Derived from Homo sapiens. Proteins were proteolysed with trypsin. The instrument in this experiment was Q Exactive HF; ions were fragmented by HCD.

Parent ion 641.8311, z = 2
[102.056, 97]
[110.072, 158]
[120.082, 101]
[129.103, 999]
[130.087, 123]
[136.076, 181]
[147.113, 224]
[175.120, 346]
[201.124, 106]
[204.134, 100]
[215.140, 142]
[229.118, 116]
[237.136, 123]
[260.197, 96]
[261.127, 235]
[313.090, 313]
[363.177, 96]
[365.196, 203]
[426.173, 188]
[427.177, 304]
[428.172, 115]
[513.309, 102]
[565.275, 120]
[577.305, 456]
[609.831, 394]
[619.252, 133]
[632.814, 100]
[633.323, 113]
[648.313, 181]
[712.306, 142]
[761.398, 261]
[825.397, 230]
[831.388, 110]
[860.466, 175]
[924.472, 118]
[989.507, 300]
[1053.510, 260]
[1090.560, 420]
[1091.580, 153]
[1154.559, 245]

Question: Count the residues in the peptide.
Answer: Residue count: 10.

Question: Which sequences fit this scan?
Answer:
- KTEVLM[+15.9949]ENFR - very high, 99%

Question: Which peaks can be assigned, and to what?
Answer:
102.056  immonium E
120.082  immonium F
175.120  y1
565.275  y4
609.831  parent-CH4SO^2
633.323  parent-NH3^2
648.313  y5-CH4SO
712.306  y5
761.398  y6-CH4SO
825.397  y6
860.466  y7-CH4SO
924.472  y7
989.507  y8-CH4SO
1053.510  y8
1090.560  y9-CH4SO
1154.559  y9

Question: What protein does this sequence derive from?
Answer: RuvB-like 1 (RUVBL1, Q9Y265), residues 108 to 117.

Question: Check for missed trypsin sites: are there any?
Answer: n = 1; after K1.

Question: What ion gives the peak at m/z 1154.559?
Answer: At m/z 1154.559 the ion is y9, which denotes the last 9 residues (TEVLMENFR), charge 1+.